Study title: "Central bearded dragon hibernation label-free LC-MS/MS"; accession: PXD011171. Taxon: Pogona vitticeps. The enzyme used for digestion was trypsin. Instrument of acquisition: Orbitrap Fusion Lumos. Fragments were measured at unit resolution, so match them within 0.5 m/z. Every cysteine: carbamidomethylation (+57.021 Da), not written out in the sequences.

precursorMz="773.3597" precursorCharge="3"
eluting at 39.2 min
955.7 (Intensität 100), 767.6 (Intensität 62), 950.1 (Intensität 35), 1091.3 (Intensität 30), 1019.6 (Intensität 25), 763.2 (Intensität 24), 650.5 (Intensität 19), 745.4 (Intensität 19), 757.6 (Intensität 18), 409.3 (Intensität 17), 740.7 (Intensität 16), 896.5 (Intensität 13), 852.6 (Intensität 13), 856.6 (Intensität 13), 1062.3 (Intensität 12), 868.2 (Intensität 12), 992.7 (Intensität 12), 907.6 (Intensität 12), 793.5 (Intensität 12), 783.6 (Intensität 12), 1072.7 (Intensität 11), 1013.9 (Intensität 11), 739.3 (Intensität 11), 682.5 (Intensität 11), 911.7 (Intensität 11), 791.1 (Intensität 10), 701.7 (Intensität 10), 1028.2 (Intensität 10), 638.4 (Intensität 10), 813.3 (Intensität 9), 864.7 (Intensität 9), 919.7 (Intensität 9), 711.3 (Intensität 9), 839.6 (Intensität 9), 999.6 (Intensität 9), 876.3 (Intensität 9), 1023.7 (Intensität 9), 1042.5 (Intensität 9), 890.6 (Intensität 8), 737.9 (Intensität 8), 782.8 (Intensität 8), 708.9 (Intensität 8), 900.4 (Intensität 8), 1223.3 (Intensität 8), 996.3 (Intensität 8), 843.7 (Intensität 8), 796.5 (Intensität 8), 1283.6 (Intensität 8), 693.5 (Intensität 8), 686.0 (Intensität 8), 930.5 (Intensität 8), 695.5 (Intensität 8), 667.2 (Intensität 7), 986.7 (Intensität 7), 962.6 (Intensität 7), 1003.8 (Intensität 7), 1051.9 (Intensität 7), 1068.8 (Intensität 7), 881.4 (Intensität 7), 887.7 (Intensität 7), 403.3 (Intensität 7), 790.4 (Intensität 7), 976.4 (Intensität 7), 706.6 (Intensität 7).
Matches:
#1 FSSRESVPETSRSEGASDFSR - near certain
PTMs: none | Chemical formula: C95H148N30O38 | Calculated mass: 2317.0571 Da | Error: +0.1 ppm | Matched intensity: 38% | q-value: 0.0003 | Protein's organism: Pogona vitticeps | Observed mass: 2317.057 Da
Peaks accounted for: y3 409.3 | y12^2 650.5 | y6 or b12^2 682.5 | y19^3 695.5 | y7 739.3 | parent-18^3 767.6 | b14^2 790.4 | b7 793.5 | y15^2 813.3 | y16^2 856.6 | b8 890.6 | b18^2 or y9 955.7 | b9 1019.6 | y19^2 1042.5 | b20^2 1072.7